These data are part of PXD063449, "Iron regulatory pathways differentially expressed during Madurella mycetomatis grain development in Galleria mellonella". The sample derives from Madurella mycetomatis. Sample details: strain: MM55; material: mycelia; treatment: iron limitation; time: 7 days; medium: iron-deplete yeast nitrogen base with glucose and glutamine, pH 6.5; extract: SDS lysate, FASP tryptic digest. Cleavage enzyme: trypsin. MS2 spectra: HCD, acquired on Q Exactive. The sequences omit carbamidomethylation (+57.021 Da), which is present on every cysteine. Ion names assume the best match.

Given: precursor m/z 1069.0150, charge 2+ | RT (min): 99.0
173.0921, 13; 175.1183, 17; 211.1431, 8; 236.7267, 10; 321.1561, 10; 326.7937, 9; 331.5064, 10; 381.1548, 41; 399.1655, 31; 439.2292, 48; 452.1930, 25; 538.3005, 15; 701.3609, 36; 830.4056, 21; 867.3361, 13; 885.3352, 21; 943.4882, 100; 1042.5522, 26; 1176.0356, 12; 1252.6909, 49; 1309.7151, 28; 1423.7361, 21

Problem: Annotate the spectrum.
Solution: 173.0921: int(TA) | 175.1183: y(1) | 211.1431: int(PL) | 321.1561: y(2)-NH3 | 381.1548: b(3)-H2O | 399.1655: b(3) | 439.2292: y(3) | 452.1930: b(4)-H2O | 538.3005: y(4) | 701.3609: y(5) | 830.4056: y(6) | 885.3352: b(8) | 943.4882: y(7) | 1042.5522: y(8) | 1252.6909: y(10) | 1309.7151: y(11)

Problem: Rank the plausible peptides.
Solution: (-17.03)-QWTAEDNGPLVLEYVTYR, very strong